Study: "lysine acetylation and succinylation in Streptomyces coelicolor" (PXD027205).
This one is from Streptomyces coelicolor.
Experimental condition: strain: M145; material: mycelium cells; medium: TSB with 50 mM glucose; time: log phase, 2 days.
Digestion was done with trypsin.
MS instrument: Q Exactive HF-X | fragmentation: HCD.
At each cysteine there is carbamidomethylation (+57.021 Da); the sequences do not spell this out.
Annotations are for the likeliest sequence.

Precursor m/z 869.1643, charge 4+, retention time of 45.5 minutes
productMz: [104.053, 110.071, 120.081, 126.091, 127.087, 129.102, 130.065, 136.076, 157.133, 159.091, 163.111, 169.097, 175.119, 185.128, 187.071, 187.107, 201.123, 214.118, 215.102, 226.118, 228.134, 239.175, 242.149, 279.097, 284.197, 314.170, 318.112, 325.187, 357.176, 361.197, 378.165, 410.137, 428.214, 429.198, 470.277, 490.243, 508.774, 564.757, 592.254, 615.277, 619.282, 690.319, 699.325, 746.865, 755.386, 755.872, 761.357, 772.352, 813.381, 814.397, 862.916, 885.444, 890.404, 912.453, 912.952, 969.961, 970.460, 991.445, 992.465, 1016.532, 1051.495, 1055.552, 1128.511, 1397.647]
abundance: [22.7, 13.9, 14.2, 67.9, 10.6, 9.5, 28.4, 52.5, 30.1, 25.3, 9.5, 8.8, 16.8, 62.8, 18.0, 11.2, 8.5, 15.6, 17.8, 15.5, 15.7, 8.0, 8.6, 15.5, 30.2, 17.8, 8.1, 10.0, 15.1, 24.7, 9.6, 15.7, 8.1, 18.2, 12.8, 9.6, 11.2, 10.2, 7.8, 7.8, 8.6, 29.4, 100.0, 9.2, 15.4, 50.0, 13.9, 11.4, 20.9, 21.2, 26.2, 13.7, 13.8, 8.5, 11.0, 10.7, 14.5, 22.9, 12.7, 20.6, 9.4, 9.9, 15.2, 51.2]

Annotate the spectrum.
y1 175.119, y2 361.197, y3 490.243, y4 619.282, y5 690.319, y6 761.357, y7 890.404, y8 991.445, y9 1128.511, y9^2+ 564.757, y10^2+ 615.277, y12 1397.647, y12^2+ 699.325, y13^2+ 755.872, y14^2+ 813.381, y15^2+ 862.916, y16^2+ 912.453, y17^2+ 969.961, y18^2+ 1051.495, b2 185.128, b3 284.197, b4 470.277, b9 885.444, b10 1055.552, y13-H2O^2+ 746.865, a2 157.133, internal PA 169.097, internal AD 187.071, internal DV-CO 187.107, internal DV 215.102, internal K[Acetyl]G 228.134, internal AK[Acetyl] 242.149, internal YD 279.097, internal DVV 314.170, internal GEM 318.112, internal K[Acetyl]GE 357.176, internal YDV 378.165, internal MYD 410.137, internal DAAK[Acetyl] 428.214, internal DVVD 429.198, imm M 104.053, imm H 110.071, imm K(ac)-NH3 126.091, imm Y 136.076, imm W 159.091, y16^2+ isotope 912.952, y17^2+ isotope 970.460

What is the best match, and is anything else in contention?
ALVWSADAAK[Acetyl]GEMYDVVDIPATHTEAAEEWR - near certain

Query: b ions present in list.
b2, b3, b4, b9 and b10.